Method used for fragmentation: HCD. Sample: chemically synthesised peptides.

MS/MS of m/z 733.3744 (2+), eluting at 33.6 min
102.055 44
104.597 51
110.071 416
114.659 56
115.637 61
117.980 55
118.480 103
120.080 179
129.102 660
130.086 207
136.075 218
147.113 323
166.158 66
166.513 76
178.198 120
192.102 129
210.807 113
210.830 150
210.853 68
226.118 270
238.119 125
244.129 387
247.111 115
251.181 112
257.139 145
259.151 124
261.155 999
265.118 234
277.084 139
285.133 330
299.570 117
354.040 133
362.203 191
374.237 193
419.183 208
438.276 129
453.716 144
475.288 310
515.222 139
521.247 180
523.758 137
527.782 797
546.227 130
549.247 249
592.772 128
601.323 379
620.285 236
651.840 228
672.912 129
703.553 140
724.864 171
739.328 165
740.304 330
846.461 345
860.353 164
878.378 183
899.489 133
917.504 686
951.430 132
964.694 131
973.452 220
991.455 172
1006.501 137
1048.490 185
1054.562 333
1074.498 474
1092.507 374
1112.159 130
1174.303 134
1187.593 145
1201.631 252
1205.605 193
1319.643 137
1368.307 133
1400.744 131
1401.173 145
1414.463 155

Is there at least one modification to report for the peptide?
Negative.

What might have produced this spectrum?
1. YTFHANGSLTINK	very high

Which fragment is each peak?
147.113 [y1], 261.155 [y2], 374.237 [y3], 475.288 [y4], 846.461 [y8], 917.504 [y9], 1054.562 [y10], 527.782 [y10++], 1201.631 [y11], 601.323 [y11++], 651.840 [y12++], 265.118 [b2], 549.247 [b4], 620.285 [b5], 878.378 [b8], 991.455 [b9], 1092.507 [b10], 1205.605 [b11], 1319.643 [b12], 129.102 [y1-H2O], 130.086 [y1-NH3], 244.129 [y2-NH3], 899.489 [y9-H2O], 247.111 [b2-H2O], 860.353 [b8-H2O], 973.452 [b9-H2O], 1074.498 [b10-H2O], 1187.593 [b11-H2O], 521.247 [a4], 724.864 [prec-NH3++], 257.139 [int FH-CO], 285.133 [int FH], 110.071 [H immonium], 120.080 [F immonium], 136.075 [Y immonium]

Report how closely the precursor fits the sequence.
Error in ppm: -1.3 (calculated m/z 733.3753).

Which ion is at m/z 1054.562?
You are looking at y10 at m/z 1054.562, which corresponds to the last 10 residues (HANGSLTINK), charge 1+.